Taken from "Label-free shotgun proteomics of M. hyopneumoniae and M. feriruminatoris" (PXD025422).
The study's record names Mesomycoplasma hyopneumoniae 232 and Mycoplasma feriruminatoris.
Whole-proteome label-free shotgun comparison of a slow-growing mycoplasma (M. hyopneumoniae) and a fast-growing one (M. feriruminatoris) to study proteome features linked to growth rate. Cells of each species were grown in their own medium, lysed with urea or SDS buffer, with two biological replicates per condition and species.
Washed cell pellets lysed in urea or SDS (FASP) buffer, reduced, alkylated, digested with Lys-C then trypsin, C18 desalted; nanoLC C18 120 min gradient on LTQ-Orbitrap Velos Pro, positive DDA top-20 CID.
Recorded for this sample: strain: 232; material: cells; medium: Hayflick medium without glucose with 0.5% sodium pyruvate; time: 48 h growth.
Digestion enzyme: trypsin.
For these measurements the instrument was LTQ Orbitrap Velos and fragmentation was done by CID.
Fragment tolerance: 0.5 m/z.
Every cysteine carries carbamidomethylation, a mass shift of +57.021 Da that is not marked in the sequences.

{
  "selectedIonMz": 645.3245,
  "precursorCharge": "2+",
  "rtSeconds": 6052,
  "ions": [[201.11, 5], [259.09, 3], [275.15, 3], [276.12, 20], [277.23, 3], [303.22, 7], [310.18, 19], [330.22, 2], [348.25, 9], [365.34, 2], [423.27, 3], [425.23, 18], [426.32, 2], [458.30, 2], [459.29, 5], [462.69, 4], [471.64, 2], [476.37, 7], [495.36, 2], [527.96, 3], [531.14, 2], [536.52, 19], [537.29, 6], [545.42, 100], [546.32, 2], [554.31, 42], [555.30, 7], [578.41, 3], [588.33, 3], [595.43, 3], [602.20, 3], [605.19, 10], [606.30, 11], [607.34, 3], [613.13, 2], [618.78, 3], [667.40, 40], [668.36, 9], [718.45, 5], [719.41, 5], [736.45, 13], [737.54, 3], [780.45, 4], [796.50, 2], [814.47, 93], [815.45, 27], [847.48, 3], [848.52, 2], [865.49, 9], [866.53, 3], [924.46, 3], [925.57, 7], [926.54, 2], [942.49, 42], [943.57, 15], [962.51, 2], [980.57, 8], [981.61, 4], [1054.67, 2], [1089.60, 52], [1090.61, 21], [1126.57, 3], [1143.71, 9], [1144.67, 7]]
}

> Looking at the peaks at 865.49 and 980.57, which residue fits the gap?
Gap 115.08: aspartate (D), residue mass 115.03.

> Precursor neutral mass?
The m/z less the proton mass (1.00728), all multiplied by 2, is 1288.634 Da.

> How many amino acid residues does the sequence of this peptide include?
It has 10 residues.

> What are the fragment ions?
310.18 y2+
425.23 y3+
554.31 y4+
667.40 y5+
814.47 y6+
942.49 y7+
1089.60 y8+
545.42 y8++
201.11 b2+
348.25 b3+
476.37 b4+
736.45 b6+
865.49 b7+
980.57 b8+
1143.71 b9+
924.46 y7-H2O+
925.57 y7-NH3+
536.52 y8-H2O++
330.22 b3-H2O+
458.30 b4-H2O+
459.29 b4-NH3+
606.30 b5-NH3+
718.45 b6-H2O+
847.48 b7-H2O+
962.51 b8-H2O+
1126.57 b9-NH3+
595.43 a5+
426.32 y3+ isotope
555.30 y4+ isotope
607.34 b5-NH3+ isotope
668.36 y5+ isotope
737.54 b6+ isotope
815.45 y6+ isotope
866.53 b7+ isotope
926.54 y7-NH3+ isotope
943.57 y7+ isotope
981.61 b8+ isotope
1090.61 y8+ isotope
1144.67 b9+ isotope

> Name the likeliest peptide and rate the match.
SLFQFIEDYK
Confidence: secure